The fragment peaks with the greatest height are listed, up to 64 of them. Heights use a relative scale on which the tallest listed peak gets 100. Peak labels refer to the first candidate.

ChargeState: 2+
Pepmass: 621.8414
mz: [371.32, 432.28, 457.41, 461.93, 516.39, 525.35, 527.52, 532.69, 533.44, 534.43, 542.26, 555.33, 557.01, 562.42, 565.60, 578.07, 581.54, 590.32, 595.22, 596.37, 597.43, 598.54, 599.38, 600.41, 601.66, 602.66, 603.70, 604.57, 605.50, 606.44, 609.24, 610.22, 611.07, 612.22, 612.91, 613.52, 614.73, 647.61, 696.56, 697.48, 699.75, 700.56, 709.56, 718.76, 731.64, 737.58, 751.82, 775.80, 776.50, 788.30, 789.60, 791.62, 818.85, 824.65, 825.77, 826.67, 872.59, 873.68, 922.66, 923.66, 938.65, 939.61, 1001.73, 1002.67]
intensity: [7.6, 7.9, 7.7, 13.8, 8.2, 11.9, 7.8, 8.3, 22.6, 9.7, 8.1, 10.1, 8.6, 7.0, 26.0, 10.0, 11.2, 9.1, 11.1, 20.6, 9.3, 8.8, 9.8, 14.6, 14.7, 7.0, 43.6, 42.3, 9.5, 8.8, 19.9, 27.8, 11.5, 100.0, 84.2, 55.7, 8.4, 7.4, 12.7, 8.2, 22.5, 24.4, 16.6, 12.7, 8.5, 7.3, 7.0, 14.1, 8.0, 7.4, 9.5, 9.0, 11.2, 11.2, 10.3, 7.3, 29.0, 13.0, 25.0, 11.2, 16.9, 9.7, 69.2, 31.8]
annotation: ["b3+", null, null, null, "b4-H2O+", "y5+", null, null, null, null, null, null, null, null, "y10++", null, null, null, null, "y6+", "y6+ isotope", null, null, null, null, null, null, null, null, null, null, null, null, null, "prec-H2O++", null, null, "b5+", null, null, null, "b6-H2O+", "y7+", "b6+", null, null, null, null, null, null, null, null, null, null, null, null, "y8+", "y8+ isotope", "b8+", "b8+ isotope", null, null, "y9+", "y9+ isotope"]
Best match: LKEYIAGFSSK (0.99)
Modified residues: none
Chemical formula: C58H91N13O17
Calculated mass: 1241.6656 Da
Intensity explained: 36%
Bond coverage: 7 of 10
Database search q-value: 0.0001
Protein: glutathione transferase (SELMODRAFT_165383, D8QU96)
Location: 211-221

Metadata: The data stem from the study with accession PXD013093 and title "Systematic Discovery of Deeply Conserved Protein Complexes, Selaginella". The sample comes from Selaginella moellendorffii. Sample details: run type: fraction series; material: green tissue; extract: native protein extract, size exclusion chromatography; fraction: SEC fraction 26. The protease used was trypsin. Run on Orbitrap Fusion Lumos. Fragments were measured at unit resolution, so match them within 0.5 m/z.